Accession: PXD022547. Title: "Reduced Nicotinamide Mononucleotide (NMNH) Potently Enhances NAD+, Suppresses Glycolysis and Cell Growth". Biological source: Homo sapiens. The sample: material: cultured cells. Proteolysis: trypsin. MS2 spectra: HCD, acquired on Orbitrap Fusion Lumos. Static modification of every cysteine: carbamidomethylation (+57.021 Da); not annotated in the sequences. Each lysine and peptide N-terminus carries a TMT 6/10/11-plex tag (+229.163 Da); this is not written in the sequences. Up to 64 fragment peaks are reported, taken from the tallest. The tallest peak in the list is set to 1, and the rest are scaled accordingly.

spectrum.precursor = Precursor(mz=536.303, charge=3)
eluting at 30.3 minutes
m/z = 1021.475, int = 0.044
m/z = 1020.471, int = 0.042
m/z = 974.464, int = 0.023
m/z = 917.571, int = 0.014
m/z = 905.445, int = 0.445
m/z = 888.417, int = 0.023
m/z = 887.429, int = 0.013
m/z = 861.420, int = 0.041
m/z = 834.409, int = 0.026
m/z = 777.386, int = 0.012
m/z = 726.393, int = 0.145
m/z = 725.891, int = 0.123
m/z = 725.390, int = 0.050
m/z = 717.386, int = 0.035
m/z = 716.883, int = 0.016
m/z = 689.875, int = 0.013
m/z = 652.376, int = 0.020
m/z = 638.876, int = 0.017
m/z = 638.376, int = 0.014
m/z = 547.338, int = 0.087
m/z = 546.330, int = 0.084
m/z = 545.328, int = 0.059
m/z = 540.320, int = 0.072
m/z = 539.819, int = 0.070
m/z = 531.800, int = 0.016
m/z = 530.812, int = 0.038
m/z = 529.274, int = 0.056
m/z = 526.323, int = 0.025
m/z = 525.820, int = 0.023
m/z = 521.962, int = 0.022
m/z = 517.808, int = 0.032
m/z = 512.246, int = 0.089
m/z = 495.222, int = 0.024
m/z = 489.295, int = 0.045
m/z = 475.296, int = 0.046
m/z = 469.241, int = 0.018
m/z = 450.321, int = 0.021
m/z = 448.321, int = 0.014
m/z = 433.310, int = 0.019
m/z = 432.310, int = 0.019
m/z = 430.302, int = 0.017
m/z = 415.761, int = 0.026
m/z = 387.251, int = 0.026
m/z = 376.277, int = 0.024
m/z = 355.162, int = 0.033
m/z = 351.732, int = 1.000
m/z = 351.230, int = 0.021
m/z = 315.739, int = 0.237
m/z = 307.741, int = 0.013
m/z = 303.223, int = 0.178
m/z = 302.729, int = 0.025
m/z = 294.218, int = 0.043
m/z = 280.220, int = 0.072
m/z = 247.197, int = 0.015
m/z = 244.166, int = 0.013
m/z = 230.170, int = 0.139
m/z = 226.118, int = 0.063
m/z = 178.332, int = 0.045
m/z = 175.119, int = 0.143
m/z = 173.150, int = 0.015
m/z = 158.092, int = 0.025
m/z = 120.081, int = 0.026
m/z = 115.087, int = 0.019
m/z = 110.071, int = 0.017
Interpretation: KN(+0.98)AGFTPQER
Certainty: very strong, 99%
Other contenders: nothing close
Modifications: deamidation on N2 | Elemental formula: C65[13C]8H117N17[15N]2O21 | Monoisotopic mass: 1605.8881 Da | Share of listed intensity explained: 59% | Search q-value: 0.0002 | Protein's organism: Homo sapiens
Assigned peaks: 120.081 [imm F] | 158.092 [y1-NH3] | 175.119 [y1] | 226.118 [int. PQ] | 230.170 [tag ion] | 294.218 [b1^2+] | 351.732 [b2^2+] | 355.162 [int. PQE] | 387.251 [b3^2+] | 415.761 [b4^2+] | 489.295 [b5^2+] | 512.246 [y4-NH3] | 529.274 [y4] | 530.812 [b6-H2O^2+] | 539.819 [b6^2+] | 540.320 [b6^2+ iso1] | 652.376 [b8^2+] | 777.386 [y6] | 834.409 [y7] | 887.429 [y8-H2O] | 888.417 [y8-NH3] | 905.445 [y8] | 1020.471 [y9] | 1021.475 [y9 iso1]